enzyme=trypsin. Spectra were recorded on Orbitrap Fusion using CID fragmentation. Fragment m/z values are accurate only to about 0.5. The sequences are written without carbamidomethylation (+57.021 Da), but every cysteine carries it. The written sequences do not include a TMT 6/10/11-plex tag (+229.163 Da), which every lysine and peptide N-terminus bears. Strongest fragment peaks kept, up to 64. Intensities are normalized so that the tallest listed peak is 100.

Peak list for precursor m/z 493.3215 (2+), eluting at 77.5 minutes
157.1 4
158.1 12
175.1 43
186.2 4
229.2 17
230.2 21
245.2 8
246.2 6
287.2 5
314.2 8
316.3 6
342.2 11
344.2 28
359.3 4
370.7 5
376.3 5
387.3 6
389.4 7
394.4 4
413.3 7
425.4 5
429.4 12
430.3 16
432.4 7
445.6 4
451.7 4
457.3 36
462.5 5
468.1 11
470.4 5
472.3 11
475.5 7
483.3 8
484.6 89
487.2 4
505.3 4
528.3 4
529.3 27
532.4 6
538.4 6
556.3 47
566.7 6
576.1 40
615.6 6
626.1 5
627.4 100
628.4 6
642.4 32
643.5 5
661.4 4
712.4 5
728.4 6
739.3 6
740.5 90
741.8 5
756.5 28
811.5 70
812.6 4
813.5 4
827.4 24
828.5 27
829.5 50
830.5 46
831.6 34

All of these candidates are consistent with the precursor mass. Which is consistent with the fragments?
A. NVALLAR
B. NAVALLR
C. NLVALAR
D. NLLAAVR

Candidate C. Totals of matched b and y ions: 9 for A, 5 for B, 12 for C and 7 for D.

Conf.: 0.99
Annotation:
- y1, 175.1
- y3, 359.3
- y4, 430.3
- y5, 529.3
- y6, 642.4
- b1, 344.2
- b2, 457.3
- b3, 556.3
- b4, 627.4
- b5, 740.5
- b6, 811.5
- y1-18, 157.1
- y1-17, 158.1
- y2-17, 229.2
- y3-17, 342.2
- y4-17, 413.3
- b3-18, 538.4
- a1, 316.3
- a2, 429.4
- a3, 528.3
- prec-18(2+), 484.6
- b4 M+1, 628.4
- y6 M+1, 643.5
- b6 M+1, 812.6